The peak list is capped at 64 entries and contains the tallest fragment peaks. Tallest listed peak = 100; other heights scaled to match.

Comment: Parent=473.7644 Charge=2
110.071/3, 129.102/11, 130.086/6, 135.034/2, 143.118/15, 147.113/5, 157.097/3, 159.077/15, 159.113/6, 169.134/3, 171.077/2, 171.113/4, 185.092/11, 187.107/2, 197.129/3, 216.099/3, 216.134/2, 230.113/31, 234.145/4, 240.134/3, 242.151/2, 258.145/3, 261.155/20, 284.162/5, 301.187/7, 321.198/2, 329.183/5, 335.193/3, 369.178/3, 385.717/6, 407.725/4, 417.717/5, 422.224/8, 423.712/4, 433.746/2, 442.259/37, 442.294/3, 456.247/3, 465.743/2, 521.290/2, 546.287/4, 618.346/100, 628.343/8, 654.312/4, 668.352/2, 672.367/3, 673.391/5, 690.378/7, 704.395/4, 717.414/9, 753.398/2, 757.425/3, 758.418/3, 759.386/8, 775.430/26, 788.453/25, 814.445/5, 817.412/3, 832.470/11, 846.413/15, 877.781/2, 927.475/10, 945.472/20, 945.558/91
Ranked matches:
* SAAVPVSTSK: 0.99
Mods: none
Molecular formula: C40H71N11O15
Theoretical neutral mass: 945.5131 Da
Share of listed intensity explained: 38%
Bonds covered: 8 of 9
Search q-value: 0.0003
Protein's organism: Homo sapiens
Measured neutral mass: 945.514 Da
Peaks accounted for: 129.102 y1-H2O; 130.086 y1-NH3; 147.113 y1; 159.077 b2; 216.134 y2-H2O; 230.113 b3; 234.145 y2; 242.151 int(AAV); 284.162 int(PVS); 301.187 a4; 329.183 b4; 335.193 y3; 422.224 y4; 521.290 y5; 618.346 y6; 717.414 y7; 788.453 y8

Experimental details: Organism(s): Homo sapiens. Was there a digestion step? No, the peptides were measured without protease treatment. Spectra from Orbitrap Ascend.